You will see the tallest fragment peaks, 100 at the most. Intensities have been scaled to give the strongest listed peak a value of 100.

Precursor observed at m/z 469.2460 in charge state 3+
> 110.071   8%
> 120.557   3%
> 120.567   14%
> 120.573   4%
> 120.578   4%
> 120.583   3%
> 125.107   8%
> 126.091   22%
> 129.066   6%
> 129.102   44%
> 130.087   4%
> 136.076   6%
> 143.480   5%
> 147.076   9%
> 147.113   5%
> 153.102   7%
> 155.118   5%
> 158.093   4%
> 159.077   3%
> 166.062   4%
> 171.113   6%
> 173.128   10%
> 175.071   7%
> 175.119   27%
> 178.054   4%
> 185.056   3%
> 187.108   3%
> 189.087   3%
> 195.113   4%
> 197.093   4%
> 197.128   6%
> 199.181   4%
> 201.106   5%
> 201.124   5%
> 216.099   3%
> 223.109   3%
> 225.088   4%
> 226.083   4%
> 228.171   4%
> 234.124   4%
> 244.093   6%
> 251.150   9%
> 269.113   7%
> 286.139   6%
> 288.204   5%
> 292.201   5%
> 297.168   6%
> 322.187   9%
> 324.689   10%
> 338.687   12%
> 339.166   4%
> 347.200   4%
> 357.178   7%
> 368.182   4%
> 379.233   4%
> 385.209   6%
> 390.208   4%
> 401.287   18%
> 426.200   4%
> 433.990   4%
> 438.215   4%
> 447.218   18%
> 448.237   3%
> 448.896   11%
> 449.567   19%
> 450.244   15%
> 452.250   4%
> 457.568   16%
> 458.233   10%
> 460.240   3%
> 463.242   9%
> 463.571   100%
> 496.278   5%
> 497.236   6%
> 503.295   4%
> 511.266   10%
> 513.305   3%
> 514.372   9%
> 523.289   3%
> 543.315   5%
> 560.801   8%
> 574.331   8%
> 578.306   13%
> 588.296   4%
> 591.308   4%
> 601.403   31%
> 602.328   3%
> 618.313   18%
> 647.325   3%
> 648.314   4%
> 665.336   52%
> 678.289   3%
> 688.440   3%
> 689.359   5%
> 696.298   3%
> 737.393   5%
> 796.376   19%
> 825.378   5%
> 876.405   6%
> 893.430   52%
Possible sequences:
1) [Acetyl]-KDVKPMSQQFR: strong, 90%
Chemical formula: C61H100N18O18S
Calculated mass: 1404.7184 Da
Intensity explained: 46%
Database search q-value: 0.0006
Protein: Zinc finger protein sdc-3 (sdc-3, P34706)
Location: 2008-2018
Species: Caenorhabditis elegans
Observed mass: 1404.716 Da
Assignments: 175.119 [y1], 322.187 [y2], 450.244 [y3], 578.306 [y4], 665.336 [y5], 796.376 [y6], 893.430 [y7], 447.218 [y7(2+)], 511.266 [y8(2+)], 560.801 [y9(2+)], 618.313 [y10(2+)], 171.113 [b1], 286.139 [b2], 385.209 [b3], 513.305 [b4], 158.093 [y1-NH3], 647.325 [y5-H2O], 648.314 [y5-NH3], 876.405 [y7-NH3], 438.215 [y7-H2O(2+)], 269.113 [b2-NH3], 368.182 [b3-NH3], 496.278 [b4-NH3], 297.168 [b5-NH3(2+)], 463.242 [parent-H2O(3+)], 463.571 [parent-NH3(3+)], 216.099 [internal-SQ], 228.171 [internal-VK]

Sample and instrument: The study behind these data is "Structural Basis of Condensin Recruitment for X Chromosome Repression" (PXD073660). Organism of origin: Caenorhabditis elegans. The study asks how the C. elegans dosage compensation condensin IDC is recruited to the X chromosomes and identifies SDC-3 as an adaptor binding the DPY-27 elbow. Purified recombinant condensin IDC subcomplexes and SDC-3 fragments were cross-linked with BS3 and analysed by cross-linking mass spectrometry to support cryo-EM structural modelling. Proteins were subjected to digestion with trypsin. For these measurements the instrument was Orbitrap Ascend.